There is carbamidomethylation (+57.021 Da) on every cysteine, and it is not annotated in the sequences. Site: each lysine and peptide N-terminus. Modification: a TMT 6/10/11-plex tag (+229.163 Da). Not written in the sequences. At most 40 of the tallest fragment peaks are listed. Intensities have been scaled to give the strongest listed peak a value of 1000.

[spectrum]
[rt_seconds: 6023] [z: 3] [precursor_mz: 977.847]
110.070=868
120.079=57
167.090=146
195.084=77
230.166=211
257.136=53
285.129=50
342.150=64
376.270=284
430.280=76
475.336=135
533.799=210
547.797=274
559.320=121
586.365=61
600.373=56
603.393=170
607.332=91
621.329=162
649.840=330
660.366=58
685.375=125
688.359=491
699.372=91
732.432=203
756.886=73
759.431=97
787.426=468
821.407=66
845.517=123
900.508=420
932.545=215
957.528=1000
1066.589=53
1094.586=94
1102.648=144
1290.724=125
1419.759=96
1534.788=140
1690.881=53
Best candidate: TVEEVLGHFGVN[Deamidated]ESTGLSLEQVK
Conf.: very high
Molecular formula: C124[13C]8H213N29[15N]2O43
Calculated monoisotopic mass: 2930.5643 Da
Bonds covered: 19 of 22
From protein: Sarcoplasmic/endoplasmic reticulum calcium ATPase 2 (Atp2a2, O55143)
Taxon: Mus musculus
Observed mass: 2930.519 Da
Order not fixed by the main ion series: T1-V2, S14-T15, G16-L17
Matched peaks:
ion	m/z
Imm-H	110.070
Imm-F	120.079
internal-GH-CO	167.090
internal-GH	195.084
intact tag	230.166
internal-HF-CO	257.136
internal-HF	285.129
internal-GHF	342.150
y1+	376.270
b2+	430.280
y2+	475.336
b8++	547.797
b3+	559.320
y3-NH3+	586.365
y3+	603.393
b9++	621.329
b10++	649.840
a4+	660.366
b4+	688.359
b11++	699.372
y4+	732.432
b12++	756.886
a5+	759.431
b5+	787.426
b13++	821.407
y5+	845.517
b6+	900.508
y6+	932.545
b7+	957.528
a8+	1066.589
b8+	1094.586
y8+	1102.648
y10+	1290.724
y11+	1419.759
y12+	1534.788
y14+	1690.881

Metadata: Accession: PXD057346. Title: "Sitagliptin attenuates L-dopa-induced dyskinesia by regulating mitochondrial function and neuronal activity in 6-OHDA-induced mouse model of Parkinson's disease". The sample was sourced from Mus musculus. Sample details: run type: fraction series; material: striatum; mixed conditions: vehicle + L-dopa and sitagliptin + L-dopa; fraction: fraction 03. The peptides come from proteins digested with trypsin. MS instrument: Orbitrap Exploris 240 | fragmentation: HCD.